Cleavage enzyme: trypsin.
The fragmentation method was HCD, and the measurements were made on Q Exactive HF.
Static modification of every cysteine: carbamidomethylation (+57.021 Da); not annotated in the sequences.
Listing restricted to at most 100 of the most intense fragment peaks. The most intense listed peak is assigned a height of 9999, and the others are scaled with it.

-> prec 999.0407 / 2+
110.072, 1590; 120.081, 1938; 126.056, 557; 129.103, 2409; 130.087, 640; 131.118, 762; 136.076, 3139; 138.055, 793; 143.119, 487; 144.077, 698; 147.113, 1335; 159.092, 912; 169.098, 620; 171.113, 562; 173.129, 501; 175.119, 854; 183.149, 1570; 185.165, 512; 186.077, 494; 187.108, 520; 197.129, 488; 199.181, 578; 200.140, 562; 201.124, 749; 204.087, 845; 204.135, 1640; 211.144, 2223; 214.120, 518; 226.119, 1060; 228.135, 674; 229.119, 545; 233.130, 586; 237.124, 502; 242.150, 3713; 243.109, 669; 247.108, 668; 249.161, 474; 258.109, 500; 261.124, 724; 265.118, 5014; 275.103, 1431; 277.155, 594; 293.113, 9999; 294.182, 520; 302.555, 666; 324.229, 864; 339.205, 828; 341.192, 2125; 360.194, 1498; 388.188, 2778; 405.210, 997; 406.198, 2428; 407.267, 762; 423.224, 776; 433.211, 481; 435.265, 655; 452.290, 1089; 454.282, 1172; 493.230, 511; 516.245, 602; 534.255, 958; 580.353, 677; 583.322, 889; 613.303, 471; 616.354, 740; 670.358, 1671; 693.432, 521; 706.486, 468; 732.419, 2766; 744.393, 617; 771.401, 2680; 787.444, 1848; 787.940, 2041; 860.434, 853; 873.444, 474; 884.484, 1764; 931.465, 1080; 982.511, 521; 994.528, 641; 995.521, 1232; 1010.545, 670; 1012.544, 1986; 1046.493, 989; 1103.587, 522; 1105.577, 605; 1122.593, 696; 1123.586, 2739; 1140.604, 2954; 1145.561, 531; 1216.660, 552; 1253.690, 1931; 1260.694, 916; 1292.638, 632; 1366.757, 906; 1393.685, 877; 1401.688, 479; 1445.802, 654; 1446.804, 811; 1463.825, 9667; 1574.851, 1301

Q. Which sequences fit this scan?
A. EYIQPLIQQLTSELHGK
Probability: 0.99

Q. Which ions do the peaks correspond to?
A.
147.113 → y1
204.135 → y2
341.192 → y3
454.282 → y4
583.322 → y5
670.358 → y6
771.401 → y7
884.484 → y8
1012.544 → y9
1140.604 → y10
1253.690 → y11
1366.757 → y12
1463.825 → y13
732.419 → y13^2
293.113 → b2
406.198 → b3
534.255 → b4
744.393 → b6
129.103 → y1-18
130.087 → y1-17
187.108 → y2-17
994.528 → y9-18
995.521 → y9-17
1122.593 → y10-18
1123.586 → y10-17
1445.802 → y13-18
1446.804 → y13-17
1574.851 → y14-17
787.444 → y14-18^2
787.940 → y14-17^2
275.103 → b2-18
388.188 → b3-18
516.245 → b4-18
613.303 → b5-18
265.118 → a2
183.149 → internal PL-28
211.144 → internal PL
226.119 → internal QP
242.150 → internal IQ
249.161 → internal YI-28
277.155 → internal YI
324.229 → internal PLI
339.205 → internal IQP
452.290 → internal IQPL
693.432 → internal PLIQQL
110.072 → imm(H)
136.076 → imm(Y)

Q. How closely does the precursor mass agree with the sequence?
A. The error is +2.0 ppm relative to the theoretical m/z of 999.0387.